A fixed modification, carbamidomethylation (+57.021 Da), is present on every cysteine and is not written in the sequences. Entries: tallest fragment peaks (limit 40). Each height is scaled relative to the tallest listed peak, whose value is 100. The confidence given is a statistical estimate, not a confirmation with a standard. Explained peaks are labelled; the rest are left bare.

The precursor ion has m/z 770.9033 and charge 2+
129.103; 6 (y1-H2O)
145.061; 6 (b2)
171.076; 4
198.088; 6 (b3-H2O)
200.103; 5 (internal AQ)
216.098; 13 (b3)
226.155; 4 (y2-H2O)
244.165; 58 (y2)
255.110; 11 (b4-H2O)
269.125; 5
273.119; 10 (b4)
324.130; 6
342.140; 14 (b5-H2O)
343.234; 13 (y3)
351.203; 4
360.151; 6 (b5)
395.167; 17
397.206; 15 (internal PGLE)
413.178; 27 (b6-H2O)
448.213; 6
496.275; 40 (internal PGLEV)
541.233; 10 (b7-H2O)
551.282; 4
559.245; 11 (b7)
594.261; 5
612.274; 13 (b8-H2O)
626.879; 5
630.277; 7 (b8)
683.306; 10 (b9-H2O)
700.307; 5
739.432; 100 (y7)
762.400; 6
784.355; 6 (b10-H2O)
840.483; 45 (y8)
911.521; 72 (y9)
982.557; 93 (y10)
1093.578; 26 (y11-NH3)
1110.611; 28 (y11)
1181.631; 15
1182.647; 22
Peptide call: SGAGSAQAATPGLEVPK (99%)
Modified residues: none; Chemical formula: C65H109N19O24; Theoretical neutral mass: 1539.7893 Da; Mass error: +1.8 ppm; Share of listed intensity explained: 86%; Cleavages seen: 11 of 16; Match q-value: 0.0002; Neutral mass: 1539.792 Da; Residues the ladder does not order: S1-G2, P11-E14, P16-K17

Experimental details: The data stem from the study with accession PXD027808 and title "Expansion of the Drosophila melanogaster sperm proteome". Organism(s): Drosophila melanogaster. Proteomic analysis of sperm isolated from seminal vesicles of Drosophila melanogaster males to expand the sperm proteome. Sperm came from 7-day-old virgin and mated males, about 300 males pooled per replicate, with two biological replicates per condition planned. Conditions of this sample: strain: w1118; material: sperm from seminal vesicles; time: 7 days old; medium: cornmeal medium. The protease used was trypsin. Instrument = Q Exactive.